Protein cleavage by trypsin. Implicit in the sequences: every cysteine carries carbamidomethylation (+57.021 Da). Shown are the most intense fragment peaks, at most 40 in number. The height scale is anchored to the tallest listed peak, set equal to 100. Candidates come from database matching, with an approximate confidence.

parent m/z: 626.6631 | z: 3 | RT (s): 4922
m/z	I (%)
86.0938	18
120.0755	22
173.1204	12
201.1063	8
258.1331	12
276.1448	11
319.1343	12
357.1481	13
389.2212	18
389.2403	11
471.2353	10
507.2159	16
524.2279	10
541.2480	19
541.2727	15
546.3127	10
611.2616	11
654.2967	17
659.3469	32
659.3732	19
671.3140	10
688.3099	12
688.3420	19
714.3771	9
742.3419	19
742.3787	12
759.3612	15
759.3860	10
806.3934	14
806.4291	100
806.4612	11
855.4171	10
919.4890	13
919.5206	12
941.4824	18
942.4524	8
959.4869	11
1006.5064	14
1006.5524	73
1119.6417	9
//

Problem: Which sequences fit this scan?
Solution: NNQLAFALSLFNGVLEK (99%)

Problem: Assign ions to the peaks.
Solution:
86.0938 immonium L/I
357.1481 b3
389.2403 y3
541.2727 b5
659.3732 y6
671.3140 b6-NH3
688.3420 b6
742.3419 b7-NH3
759.3860 b7
806.4291 y7
919.5206 y8
941.4824 b9-H2O
942.4524 b9-NH3
959.4869 b9
1006.5524 y9
1119.6417 y10